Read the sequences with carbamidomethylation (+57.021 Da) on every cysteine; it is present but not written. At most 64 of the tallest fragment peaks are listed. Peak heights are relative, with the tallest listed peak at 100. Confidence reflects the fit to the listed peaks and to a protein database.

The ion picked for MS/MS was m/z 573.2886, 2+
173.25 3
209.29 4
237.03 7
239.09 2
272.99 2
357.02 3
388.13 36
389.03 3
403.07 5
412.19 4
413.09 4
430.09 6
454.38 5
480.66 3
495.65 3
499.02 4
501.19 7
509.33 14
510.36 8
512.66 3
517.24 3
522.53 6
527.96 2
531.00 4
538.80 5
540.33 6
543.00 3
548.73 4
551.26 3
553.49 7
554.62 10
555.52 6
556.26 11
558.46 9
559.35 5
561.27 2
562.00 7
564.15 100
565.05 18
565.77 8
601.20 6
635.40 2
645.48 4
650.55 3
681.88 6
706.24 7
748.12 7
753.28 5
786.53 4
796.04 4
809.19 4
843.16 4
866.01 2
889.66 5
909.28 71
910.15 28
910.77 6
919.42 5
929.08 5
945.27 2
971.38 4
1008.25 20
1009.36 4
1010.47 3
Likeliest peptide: HVTYQNVER - probable
Modifications: none | Chemical formula: C49H76N16O16 | Calculated mass: 1144.5625 Da | Matched intensity: 45% | Bonds covered: 6 of 8 | Measured neutral mass: 1144.563 Da | Residues the ladder does not order: T3-Y4, V7-E8
What each peak is: 237.03 [b2], 403.07 [y3], 501.19 [b4], 517.24 [y4], 564.15 [prec-H2O^2+], 909.28 [y7], 910.15 [y7 isotope], 971.38 [b8], 1008.25 [y8], 1009.36 [y8 isotope]

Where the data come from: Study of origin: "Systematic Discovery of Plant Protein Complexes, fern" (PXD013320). Sampled organism(s): Ceratopteris richardii. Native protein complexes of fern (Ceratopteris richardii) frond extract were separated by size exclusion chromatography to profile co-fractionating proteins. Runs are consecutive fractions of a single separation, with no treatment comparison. The sample: run type: fraction series; material: frond extract; extract: native extract, size exclusion chromatography. Digestion protease: trypsin. Instrument = Orbitrap Fusion. Fragments were measured at unit resolution, so match them within 0.5 m/z.